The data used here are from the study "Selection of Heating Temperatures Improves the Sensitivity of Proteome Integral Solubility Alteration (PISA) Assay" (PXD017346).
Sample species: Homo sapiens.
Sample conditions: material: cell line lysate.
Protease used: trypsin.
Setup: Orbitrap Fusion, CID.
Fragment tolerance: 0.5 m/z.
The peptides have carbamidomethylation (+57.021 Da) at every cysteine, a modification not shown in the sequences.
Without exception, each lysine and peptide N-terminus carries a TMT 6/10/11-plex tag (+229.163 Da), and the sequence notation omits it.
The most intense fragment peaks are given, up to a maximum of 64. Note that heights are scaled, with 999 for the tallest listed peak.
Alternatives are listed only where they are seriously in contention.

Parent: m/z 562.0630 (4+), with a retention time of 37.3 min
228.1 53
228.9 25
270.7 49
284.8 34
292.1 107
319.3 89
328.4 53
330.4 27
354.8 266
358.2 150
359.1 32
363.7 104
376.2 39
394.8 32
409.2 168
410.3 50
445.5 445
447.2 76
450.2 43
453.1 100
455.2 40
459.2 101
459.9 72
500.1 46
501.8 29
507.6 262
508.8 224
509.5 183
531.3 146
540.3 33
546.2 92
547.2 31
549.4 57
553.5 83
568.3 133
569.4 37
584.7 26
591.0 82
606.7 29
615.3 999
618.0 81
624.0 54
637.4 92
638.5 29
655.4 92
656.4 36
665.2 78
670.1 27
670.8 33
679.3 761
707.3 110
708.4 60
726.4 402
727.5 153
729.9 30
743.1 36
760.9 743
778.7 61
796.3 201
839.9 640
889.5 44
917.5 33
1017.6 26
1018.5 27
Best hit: GAPISAYQIVVEELHPHR (confident, 99%)
Elemental formula: C99[13C]4H162N27[15N]O28 | Intensity explained: 76% | Cleavages seen: 12 of 17 | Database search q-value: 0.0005 | Protein match: Receptor-type tyrosine-protein phosphatase kappa (PTPRK, Q15262)
Peak identities: y3 409.2, y4 546.2, y6++ 394.8, y7 917.5, y7++ 459.2, y8++ 508.8, y11++ 679.3, y11+++ 453.1, y12++ 760.9, y12+++ 507.6, y13++ 796.3, y13+++ 531.3, y14++ 839.9, b2 358.2, b3 455.2, b4 568.3, b5 655.4, b6 726.4, b6++ 363.7, b7 889.5, b7++ 445.5, b8 1017.6, b5-H2O 637.4, a4 540.3, b10++ or y10++ 615.3, b2 iso1 359.1, y3 iso1 410.3, y4 iso1 547.2, b4 iso1 569.4, b5-H2O iso1 638.5, b5 iso1 656.4, b6 iso1 727.5